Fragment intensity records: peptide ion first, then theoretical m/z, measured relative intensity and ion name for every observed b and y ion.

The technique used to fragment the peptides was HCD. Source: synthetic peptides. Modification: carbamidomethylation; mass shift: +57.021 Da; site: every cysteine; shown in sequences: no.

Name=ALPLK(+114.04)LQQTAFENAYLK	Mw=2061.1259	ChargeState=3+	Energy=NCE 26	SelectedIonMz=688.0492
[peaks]
147.113/6 "y1", 185.128/35 "b2", 260.197/6 "y2", 282.181/4 "b3",
395.265/1 "b4", 423.260/7 "y3", 442.729/12 "y7++", 478.248/4 "y8++",
494.297/4 "y4", 528.772/5 "y9++", 554.330/2 "b9++", 592.801/4 "y10++",
608.340/15 "y5", 637.403/3 "b5", 656.830/2 "y11++", 713.372/3 "y12++",
737.383/23 "y6", 750.487/2 "b6", 834.441/11 "y13++", 878.546/2 "b7",
884.451/54 "y7", 890.983/5 "y14++", 939.510/100 "y15++", 955.488/28 "y8",
1056.536/18 "y9", 1184.595/6 "y10", 1312.653/3 "y11", 1425.737/3 "y12"

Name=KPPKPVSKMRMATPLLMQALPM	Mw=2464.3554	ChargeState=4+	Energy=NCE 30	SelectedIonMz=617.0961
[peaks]
150.058/1 "y1", 226.155/2 "b2", 247.111/100 "y2", 360.195/1 "y3",
517.295/1 "b14+++", 554.990/6 "b15+++", 592.684/19 "b16+++", 636.365/8 "b17+++",
679.051/9 "b18+++", 702.730/10 "b19+++", 726.913/2 "b13++", 831.981/12 "b15++",
888.523/23 "b16++", 954.043/12 "b17++", 1018.073/2 "b18++", 1053.591/8 "b19++"

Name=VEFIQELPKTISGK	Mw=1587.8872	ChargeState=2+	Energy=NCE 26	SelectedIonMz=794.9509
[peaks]
147.113/6 "y1", 204.134/13 "y2", 229.118/52 "b2", 291.166/32 "y3",
376.187/89 "b3", 404.250/8 "y4", 489.271/19 "b4", 505.298/10 "y5",
542.805/3 "b9++", 550.819/15 "y10++", 607.361/22 "y11++", 617.329/9 "b5",
633.393/4 "y6", 680.895/70 "y12++", 730.446/100 "y7", 745.417/16 "y13++",
746.372/26 "b6", 843.530/38 "y8", 859.456/17 "b7", 972.572/49 "y9",
1084.604/12 "b9", 1100.631/54 "y10", 1185.651/3 "b10", 1213.715/16 "y11",
1298.735/5 "b11", 1360.783/8 "y12", 1442.789/1 "b13"

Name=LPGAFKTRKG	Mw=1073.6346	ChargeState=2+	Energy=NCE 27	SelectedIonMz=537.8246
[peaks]
204.134/1 "y2", 211.144/4 "b2", 268.166/1 "b3", 339.203/3 "b4",
404.245/2 "y7++", 432.756/12 "y8++", 461.283/4 "y4", 481.283/100 "y9++",
486.271/2 "b5", 500.309/8 "b9++", 589.378/5 "y5", 614.366/1 "b6",
736.446/8 "y6", 807.484/2 "y7", 864.505/13 "y8", 961.558/4 "y9"

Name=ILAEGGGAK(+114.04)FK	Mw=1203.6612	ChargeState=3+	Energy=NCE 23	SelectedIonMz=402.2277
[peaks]
147.113/6 "y1", 227.175/43 "b2", 294.181/21 "y2", 298.213/4 "b3",
304.182/6 "y4++", 332.692/6 "y5++", 361.203/4 "y6++", 389.714/19 "y7++",
427.255/3 "b4", 454.235/16 "y8++", 489.754/79 "y9++", 536.319/26 "y3",
546.296/38 "y10++", 598.320/10 "b7", 607.356/13 "y4", 664.378/19 "y5",
721.399/19 "y6", 778.421/100 "y7", 907.463/20 "y8", 978.500/7 "y9"

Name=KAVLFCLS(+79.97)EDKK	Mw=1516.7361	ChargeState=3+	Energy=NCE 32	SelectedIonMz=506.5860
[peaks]
138.108/3 "y2++", 147.113/41 "y1", 200.139/14 "b2", 275.208/80 "y2",
280.184/6 "b5++", 299.208/25 "b3", 390.235/14 "y3", 412.292/100 "b4",
519.277/12 "y4", 553.733/4 "y8++", 559.360/83 "b5", 610.275/6 "y9++",
686.276/14 "y5", 695.328/4 "y11++", 719.391/36 "b6", 959.390/4 "y7",
1106.459/6 "y8"

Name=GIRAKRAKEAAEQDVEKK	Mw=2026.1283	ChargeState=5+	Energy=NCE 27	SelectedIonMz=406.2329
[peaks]
138.108/4 "y2++", 147.113/9 "y1", 252.163/30 "y4++", 275.208/13 "y2",
294.531/4 "b8+++", 309.676/3 "y5++", 316.166/2 "y8+++", 337.545/12 "b9+++",
339.845/2 "y9+++", 361.224/18 "b10+++", 373.706/4 "y6++", 384.904/19 "b11+++",
404.250/38 "y3", 427.918/32 "b12+++", 438.227/8 "y7++", 441.293/16 "b8++",
470.604/24 "b13+++", 473.746/15 "y8++", 505.815/11 "b9++", 508.946/100 "b14+++",
541.333/9 "b10++", 541.969/1 "b15+++", 576.852/13 "b11++", 584.983/4 "b16+++",
618.346/10 "y5", 641.373/17 "b12++", 705.402/4 "b13++", 746.404/3 "y6",
762.916/7 "b14++"

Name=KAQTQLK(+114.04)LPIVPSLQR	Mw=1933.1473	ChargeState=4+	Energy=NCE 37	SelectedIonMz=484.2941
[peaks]
175.119/9 "y1", 200.139/2 "b2", 300.677/26 "y5++", 303.178/3 "y2",
328.198/4 "b3", 416.262/10 "y3", 429.246/2 "b4", 456.767/2 "b7++",
503.294/36 "y4", 557.304/6 "b5", 561.835/6 "b9++", 600.346/100 "y5",
618.377/2 "b10++", 670.388/10 "b6", 699.415/5 "y6", 909.552/1 "y8",
912.526/9 "b7", 1025.610/12 "b8"